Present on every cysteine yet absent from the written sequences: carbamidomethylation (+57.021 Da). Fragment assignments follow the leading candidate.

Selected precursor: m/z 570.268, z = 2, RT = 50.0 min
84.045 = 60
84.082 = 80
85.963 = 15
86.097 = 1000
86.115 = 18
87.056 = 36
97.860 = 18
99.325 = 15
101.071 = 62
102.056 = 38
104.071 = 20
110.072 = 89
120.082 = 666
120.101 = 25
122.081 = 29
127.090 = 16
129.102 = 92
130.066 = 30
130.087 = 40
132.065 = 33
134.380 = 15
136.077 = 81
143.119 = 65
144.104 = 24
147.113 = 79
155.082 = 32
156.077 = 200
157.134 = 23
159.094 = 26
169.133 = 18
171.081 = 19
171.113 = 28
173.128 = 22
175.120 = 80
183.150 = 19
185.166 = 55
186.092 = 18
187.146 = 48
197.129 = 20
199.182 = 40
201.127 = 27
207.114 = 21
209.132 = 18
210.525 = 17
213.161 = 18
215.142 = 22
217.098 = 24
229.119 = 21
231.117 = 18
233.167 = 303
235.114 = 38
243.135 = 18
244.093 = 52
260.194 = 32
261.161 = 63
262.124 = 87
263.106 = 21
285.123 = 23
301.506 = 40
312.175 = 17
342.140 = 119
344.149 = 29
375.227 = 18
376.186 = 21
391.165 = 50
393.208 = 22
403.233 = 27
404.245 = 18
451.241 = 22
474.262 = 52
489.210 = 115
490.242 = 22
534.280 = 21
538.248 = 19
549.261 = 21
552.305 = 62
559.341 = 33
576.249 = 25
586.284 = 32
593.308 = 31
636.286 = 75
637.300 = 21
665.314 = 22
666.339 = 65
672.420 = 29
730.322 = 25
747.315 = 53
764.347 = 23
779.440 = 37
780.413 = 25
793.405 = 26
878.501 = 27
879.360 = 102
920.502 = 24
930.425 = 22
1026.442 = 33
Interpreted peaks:
immonium E-18 84.045
immonium L/I 86.097
immonium Q 101.071
immonium E 102.056
immonium H 110.072
immonium F 120.082
y1 156.077
a2 233.167
DQ internal 244.093
b2 261.161
y2 285.123
y3 342.140
b3 376.186
FDQ internal 391.165
y4 489.210
y5 636.286
y6-17 747.315
y6 764.347
y7 879.360
y8 1026.442
Peptide call: LFDQFFGEH
Estimated probability: 0.99
Runners-up: none found
Elemental formula: C55H70N12O15
Monoisotopic mass: 1138.5084 Da
Cleavages seen: 8 of 8
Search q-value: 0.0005
Peptide ends: one end was not made by the enzyme
Stretches of unproven order: none

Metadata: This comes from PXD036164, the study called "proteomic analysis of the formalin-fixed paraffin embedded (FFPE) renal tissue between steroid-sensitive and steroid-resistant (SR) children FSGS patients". The sample under study is from Homo sapiens. Conditions of this sample: material: kidney biopsy, formalin-fixed paraffin-embedded; clinical group: focal segmental glomerulosclerosis (children). The digestion used trypsin. Fragmentation was carried out by HCD, with Q Exactive HF as the instrument.